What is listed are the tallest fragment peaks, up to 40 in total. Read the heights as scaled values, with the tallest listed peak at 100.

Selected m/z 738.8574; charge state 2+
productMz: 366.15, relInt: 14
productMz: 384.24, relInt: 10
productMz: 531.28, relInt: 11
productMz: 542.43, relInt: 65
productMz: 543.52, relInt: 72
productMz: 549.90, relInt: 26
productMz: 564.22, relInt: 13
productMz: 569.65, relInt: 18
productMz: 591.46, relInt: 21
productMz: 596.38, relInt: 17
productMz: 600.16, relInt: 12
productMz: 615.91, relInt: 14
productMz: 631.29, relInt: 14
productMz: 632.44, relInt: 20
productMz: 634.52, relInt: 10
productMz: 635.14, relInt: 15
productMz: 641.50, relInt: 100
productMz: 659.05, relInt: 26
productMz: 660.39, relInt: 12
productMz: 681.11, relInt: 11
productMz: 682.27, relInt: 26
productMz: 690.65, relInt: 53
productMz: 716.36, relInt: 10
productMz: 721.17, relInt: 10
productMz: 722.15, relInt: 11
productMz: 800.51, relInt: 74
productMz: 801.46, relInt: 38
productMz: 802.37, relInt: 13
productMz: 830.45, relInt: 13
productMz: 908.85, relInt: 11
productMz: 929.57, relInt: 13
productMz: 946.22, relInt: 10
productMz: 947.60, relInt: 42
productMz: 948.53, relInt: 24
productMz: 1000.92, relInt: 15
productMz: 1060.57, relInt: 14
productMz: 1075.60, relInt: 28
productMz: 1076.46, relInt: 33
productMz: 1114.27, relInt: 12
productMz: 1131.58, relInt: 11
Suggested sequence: GTGSVQFPGDQDLR
Confidence: 0.90
Alternative assignments: none close
PTMs: none
Formula: C62H97N19O23
Precursor error: -0.2 ppm
Matched intensity: 25%
Backbone bonds with an ion: 4 of 13
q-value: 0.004
Cleavage: one end was not made by the enzyme
Order not fixed by the main ion series: G1-V5, P8-D10, Q11-R14
Assignments: b5-H2O (384.24); y4 (531.28); y7 (800.51); y7 13C (801.46); b10-NH3 or y8-H2O (929.57); y8 (947.60); y8 13C (948.53); y9 (1075.60)

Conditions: This sample is of Homo sapiens origin. Recorded for this sample: strain: HEK293 Flp-In T-REx; material: centrosome-nucleus complexes; extract: streptavidin pull-down (BioID). Protease for the digest: trypsin. Acquisition details: instrument Orbitrap Fusion, fragmentation CID. Fragment masses are of low resolution, good to about 0.5 m/z.